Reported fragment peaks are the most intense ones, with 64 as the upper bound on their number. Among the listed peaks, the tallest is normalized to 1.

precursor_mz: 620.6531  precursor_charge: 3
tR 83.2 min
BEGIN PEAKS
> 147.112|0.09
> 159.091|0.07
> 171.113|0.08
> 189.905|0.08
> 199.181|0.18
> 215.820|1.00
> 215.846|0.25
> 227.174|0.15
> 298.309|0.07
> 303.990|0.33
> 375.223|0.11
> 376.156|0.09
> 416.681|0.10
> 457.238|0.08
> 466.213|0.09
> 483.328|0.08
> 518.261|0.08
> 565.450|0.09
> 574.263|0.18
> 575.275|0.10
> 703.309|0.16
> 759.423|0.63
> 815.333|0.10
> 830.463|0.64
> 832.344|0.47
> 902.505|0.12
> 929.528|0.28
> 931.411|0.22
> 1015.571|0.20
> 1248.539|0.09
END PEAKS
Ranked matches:
#1 M(+15.99)QINAEEVVAGDLVEVK	99%
Mods: oxidation on M1
Chemical formula: C79H134N20O29S
Calculated monoisotopic mass: 1858.9346 Da
Precursor error: +1.5 ppm
Matched intensity: 48%
Bonds covered: 8 of 16
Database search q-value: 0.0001
Protein: Sodium/potassium-transporting ATPase subunit alpha (atp1a3b, Q4KMK4)
Protein positions: 178-194
Neutral mass: 1858.937 Da
Peak identities: 147.112 is y1 | 171.113 is internal VA | 375.223 is y3 | 574.263 is b5 | 703.309 is b6 | 759.423 is y7 | 815.333 is b7-NH3 | 830.463 is y8 | 832.344 is b7 | 929.528 is y9 | 931.411 is b8

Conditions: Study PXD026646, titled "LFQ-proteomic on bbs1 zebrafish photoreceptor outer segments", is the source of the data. Material from Danio rerio was analysed. Sample conditions: material: photoreceptor outer segments (retina); genotype: bbs1 knockout; time: adult, 5 months; extract: sucrose gradient enriched outer segments. The digesting enzyme was trypsin. Run on Q Exactive HF, fragmented with HCD.